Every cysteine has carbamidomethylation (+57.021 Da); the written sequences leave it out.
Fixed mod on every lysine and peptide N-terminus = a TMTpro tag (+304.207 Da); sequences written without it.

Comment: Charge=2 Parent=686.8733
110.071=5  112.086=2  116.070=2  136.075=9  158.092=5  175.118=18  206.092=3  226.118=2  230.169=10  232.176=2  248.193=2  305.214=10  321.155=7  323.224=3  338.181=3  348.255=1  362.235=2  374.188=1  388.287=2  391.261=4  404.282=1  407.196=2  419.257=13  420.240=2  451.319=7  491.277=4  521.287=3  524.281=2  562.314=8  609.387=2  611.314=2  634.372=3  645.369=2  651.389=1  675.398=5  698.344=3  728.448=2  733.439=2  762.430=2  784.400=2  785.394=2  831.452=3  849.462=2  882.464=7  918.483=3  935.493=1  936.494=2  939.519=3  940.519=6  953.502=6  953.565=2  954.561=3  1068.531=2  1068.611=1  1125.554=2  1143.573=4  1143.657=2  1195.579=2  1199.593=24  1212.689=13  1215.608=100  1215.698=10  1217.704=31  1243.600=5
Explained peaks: y1+ = 175.118; y2+ = 338.181; y4+ = 524.281; y5+ = 611.314; y6+ = 698.344; y8+ = 882.464; b1+ = 362.235; b2+ = 491.277; b3+ = 562.314; b4+ = 675.398; b5+ = 762.430; b6+ = 849.462; b7+ = 936.494; y1-NH3+ = 158.092; y2-NH3+ = 321.155; b6-H2O+ = 831.452; b7-H2O+ = 918.483; imm(R-NH3) = 112.086; imm(Y) = 136.075; cleaved tag = 305.214
Likeliest peptide: GEALSSSVYR [confident]
Modified residues: only the fixed ones
Formula: C53[13C]7H98N14[15N]2O20
Intensity explained: 25%
Bonds covered: 9 of 9
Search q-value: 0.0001
Source protein: Zinc finger CCHC domain-containing protein 24 (Zcchc24, B2RVL6)
Position in protein: 81-90
Species: Mus musculus
Stretches of unproven order: none

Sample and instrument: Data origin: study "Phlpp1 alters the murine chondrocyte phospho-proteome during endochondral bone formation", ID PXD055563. The sample was taken from Mus musculus. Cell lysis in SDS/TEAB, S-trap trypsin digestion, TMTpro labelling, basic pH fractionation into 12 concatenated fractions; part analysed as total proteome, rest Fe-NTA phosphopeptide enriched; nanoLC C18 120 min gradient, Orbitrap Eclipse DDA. Experimental condition: material: chondrocytes; extract: total protein (unenriched); fraction: 11. Digestion of the proteins employed trypsin.